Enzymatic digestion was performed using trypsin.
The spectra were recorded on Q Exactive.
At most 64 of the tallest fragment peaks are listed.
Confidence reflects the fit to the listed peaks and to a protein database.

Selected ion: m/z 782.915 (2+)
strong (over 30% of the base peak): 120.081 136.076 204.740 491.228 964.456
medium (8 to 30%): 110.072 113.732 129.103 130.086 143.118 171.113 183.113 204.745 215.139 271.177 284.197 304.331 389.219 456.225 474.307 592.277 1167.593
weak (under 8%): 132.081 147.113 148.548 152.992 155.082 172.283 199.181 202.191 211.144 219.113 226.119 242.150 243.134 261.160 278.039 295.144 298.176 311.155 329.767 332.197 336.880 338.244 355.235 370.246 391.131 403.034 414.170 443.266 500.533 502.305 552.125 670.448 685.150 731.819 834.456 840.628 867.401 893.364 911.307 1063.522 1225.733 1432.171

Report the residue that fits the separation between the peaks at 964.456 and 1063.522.
Delta = 99.066; match: valine (V) (residue mass 99.068).

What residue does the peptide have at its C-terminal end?
K (lysine).

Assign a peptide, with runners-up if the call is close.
{"GILFAVPGAFTPGCSK": "almost certain"}

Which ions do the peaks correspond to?
y1 (147.113), y5 (491.228), y6 (592.277), y9 (867.401), y10 (964.456), y11 (1063.522), b2 (171.113), b3 (284.197), b5 (502.305), y1-H2O (129.103), y1-NH3 (130.086), a2 (143.118), a5 (474.307), PG internal (155.082), FA internal (219.113), PGA internal (226.119), LF internal (261.160), LFA internal (332.197), immonium F (120.081)